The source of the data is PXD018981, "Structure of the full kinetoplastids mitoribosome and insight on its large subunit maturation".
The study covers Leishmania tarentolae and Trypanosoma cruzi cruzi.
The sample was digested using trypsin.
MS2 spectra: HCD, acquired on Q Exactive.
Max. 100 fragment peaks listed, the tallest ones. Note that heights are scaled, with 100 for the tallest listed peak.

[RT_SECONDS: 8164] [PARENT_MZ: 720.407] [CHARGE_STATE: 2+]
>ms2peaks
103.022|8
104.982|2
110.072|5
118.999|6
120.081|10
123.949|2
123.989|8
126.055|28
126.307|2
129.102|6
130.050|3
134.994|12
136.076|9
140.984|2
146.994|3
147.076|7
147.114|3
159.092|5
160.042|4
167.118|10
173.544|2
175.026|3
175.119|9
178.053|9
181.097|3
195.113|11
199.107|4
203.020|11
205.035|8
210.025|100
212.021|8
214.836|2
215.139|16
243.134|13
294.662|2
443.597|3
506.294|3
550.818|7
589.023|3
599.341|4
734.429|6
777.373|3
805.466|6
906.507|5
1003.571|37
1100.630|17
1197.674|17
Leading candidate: IEPPPTAWFLLR
Conf.: toss-up, 50%
Other contenders: IEPPPTAWFILR (toss-up, 50%)
Leucine and isoleucine cannot be told apart here.
Observed mass: 1438.799 Da
Annotation (best match):
- immonium F, 120.081
- immonium W, 159.092
- y1, 175.119
- a2, 215.139
- b2, 243.134
- y9++, 550.818
- y10++, 599.341
- y5, 734.429
- y6, 805.466
- y7, 906.507
- y8, 1003.571
- y9, 1100.630
- y10, 1197.674